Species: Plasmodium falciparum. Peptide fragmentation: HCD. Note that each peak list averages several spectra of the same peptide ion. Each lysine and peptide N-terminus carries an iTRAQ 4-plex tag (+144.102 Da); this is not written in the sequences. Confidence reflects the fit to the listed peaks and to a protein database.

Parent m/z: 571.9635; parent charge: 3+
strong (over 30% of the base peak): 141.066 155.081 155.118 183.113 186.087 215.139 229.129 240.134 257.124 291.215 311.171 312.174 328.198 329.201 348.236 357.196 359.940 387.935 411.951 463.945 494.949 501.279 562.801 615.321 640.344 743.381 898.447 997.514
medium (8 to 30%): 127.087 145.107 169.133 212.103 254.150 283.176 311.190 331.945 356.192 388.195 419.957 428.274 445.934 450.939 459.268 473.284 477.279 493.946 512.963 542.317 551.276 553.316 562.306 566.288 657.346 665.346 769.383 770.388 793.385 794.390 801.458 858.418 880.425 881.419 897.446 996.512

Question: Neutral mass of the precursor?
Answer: Result 1712.869 Da; calc: (m/z − 1.00728) × 3.

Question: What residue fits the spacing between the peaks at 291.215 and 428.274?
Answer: The interval measures 137.059 and matches histidine (H), residue mass 137.059.

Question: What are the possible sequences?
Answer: ENINQINSDNHK
Estimated confidence: very high, 99%
Competing matches: nothing close

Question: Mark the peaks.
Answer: 291.215 (y1), 428.274 (y2), 542.317 (y3), 657.346 (y4), 858.418 (y6), 388.195 (b2), 501.279 (b3), 615.321 (b4), 743.381 (b5), 473.284 (a3), 566.288 (parent-NH3+++), 145.107 (tag ion)

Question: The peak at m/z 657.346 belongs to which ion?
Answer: Identity of m/z 657.346: y4 - the last 4 residues (DNHK), charge 1+.

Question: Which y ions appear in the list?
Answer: y1, y2, y3, y4 and y6.